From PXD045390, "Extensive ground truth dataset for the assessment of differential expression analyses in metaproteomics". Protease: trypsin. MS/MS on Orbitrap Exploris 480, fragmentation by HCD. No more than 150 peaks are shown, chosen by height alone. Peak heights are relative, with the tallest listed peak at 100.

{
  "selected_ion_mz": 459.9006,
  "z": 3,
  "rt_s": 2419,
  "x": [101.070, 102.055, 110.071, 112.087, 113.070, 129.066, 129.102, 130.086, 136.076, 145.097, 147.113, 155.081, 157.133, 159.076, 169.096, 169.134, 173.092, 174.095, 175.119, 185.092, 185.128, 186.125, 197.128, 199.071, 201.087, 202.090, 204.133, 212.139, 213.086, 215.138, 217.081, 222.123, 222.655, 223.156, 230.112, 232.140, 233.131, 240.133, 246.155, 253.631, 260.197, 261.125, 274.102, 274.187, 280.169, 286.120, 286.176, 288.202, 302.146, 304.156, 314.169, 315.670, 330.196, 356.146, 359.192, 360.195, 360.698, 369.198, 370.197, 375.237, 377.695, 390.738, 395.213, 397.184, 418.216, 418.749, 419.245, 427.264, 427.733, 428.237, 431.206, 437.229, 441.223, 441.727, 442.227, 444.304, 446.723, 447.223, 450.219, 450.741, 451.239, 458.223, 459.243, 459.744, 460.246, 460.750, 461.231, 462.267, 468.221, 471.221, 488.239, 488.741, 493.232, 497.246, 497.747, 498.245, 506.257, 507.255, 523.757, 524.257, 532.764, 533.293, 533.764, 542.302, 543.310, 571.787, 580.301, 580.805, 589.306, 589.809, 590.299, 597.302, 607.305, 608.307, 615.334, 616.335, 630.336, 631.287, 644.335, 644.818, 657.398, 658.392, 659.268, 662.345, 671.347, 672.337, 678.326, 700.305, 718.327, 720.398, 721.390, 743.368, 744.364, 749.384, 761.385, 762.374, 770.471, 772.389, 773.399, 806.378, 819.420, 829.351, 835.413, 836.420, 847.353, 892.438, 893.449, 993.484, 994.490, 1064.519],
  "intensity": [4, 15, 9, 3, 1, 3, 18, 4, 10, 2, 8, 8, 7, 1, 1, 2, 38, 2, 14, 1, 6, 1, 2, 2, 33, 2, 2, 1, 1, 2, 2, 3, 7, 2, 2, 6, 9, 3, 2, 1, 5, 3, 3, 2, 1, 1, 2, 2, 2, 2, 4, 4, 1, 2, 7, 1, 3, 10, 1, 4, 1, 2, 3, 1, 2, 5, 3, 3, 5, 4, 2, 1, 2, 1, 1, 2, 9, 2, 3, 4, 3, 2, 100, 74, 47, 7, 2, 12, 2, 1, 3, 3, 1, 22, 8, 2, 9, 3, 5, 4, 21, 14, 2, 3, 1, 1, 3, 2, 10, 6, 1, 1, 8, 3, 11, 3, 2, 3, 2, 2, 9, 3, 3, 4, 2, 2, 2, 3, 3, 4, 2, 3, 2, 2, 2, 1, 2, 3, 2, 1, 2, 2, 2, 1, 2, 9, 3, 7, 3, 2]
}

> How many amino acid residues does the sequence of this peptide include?
Its length is 13 residues.

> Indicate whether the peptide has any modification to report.
None.

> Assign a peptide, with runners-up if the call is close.
  AELATGDLTHHGR, almost certain

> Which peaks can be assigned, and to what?
102.055 [imm E]; 110.071 [imm H]; 112.087 [imm R-NH3]; 157.133 [internal-LA-CO]; 173.092 [a2]; 174.095 [a2 iso1]; 175.119 [y1]; 185.128 [internal-LA]; 197.128 [internal-LT-H2O]; 201.087 [b2]; 202.090 [b2 iso1]; 215.138 [internal-LT]; 230.112 [internal-ATG]; 232.140 [y2]; 253.631 [y4(2+)]; 274.102 [internal-TGD]; 286.176 [a3]; 304.156 [y5(2+)]; 314.169 [b3]; 360.698 [y6(2+)]; 369.198 [y3]; 370.197 [y3 iso1]; 418.216 [y7(2+)]; 446.723 [y8(2+)]; 447.223 [y8(2+) iso1]; 488.239 [y9-H2O(2+)]; 488.741 [y9-H2O(2+) iso1]; 497.246 [y9(2+)]; 497.747 [y9(2+) iso1]; 498.245 [y9(2+) iso2]; 506.257 [y4]; 523.757 [y10-H2O(2+)]; 524.257 [y10-H2O(2+) iso1]; 532.764 [y10(2+)]; 580.301 [y11-H2O(2+)]; 580.805 [y11-H2O(2+) iso1]; 589.306 [y11(2+)]; 589.809 [y11(2+) iso1]; 607.305 [y5]; 608.307 [y5 iso1]; 644.818 [y12-H2O(2+)]; 835.413 [y7]; 836.420 [y7 iso1]; 892.438 [y8]; 893.449 [y8 iso1]; 993.484 [y9]; 994.490 [y9 iso1]; 1064.519 [y10]
Probable co-eluting peptide: GTHTAYSEASSLR [z=3] - 159.076 [b2]; 288.202 [y2]; 375.237 [y3]; 397.184 [b4]; 462.267 [y4]; 468.221 [b5]; 631.287 [b6]; 662.345 [y6]; 847.353 [b8]